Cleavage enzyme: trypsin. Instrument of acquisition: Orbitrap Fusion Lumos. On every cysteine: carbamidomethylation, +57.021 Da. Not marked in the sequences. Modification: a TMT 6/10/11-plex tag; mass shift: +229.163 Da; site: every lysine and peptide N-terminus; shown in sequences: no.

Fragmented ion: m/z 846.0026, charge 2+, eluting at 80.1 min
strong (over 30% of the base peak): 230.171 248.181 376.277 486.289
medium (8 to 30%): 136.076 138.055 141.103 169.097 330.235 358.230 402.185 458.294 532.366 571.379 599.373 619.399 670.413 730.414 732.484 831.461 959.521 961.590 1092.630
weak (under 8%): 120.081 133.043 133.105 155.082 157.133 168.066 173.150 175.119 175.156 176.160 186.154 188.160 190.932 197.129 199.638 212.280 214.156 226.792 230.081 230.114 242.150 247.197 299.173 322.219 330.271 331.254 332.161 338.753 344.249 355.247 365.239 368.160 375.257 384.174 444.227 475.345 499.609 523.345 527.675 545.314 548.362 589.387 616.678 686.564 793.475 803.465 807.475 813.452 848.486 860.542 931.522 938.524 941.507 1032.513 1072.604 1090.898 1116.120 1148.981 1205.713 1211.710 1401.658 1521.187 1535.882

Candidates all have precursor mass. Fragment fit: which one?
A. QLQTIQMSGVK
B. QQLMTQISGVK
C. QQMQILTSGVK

B, QQLMTQISGVK. How many b and y ions match? 8 for A, 16 for B and 8 for C.

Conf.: 0.99
Peak annotations: 214.156 [int. QL-28] | 230.114 [int. TQ] | 230.171 [intact tag] | 242.150 [int. QL] | 330.235 [a1] | 358.230 [b1] | 376.277 [y1] | 458.294 [a2] | 475.345 [y2] | 486.289 [b2] | 532.366 [y3] | 571.379 [a3] | 599.373 [b3] | 619.399 [y4] | 730.414 [b4] | 732.484 [y5] | 803.465 [a5] | 813.452 [b5-18] | 831.461 [b5] | 860.542 [y6] | 931.522 [a6] | 941.507 [b6-18] | 959.521 [b6] | 961.590 [y7] | 1072.604 [b7] | 1092.630 [y8] | 1205.713 [y9]